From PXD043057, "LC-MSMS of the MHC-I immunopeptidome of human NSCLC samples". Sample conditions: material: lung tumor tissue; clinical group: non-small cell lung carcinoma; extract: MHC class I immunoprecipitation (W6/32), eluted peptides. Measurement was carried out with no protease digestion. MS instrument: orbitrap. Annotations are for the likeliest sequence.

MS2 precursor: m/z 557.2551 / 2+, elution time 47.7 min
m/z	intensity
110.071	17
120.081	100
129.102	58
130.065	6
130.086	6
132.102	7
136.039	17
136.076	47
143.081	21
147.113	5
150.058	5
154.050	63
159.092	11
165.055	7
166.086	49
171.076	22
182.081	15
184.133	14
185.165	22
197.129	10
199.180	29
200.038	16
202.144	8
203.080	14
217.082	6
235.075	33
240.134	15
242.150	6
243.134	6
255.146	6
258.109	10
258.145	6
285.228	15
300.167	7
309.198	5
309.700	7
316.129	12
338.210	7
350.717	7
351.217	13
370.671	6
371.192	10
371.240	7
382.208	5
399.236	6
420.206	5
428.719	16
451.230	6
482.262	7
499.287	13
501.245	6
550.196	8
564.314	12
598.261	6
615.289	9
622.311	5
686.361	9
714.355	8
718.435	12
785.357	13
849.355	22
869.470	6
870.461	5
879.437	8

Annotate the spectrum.
166.086 -> y(1)+ +F | 564.314 -> y(5)+ | 879.437 -> y(7)+ +WE | 235.075 -> b(2)+ +SM(ox) | 550.196 -> b(4)+ +WE | 849.355 -> b(7)+ +KGN | 171.076 -> b(2)-CH4SO+ | 785.357 -> b(7)-CH4SO+ | 300.167 -> int. KGN | 399.236 -> int. KGNV | 501.245 -> int. WEKG | 120.081 -> Imm-F | 159.092 -> Imm-W

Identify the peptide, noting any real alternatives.
SM(ox)WEKGNVF
Reliability: 98%

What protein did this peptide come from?
Caldesmon (CALD1, Q05682), residues 714 to 722.

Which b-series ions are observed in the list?
b2, b4 and b7.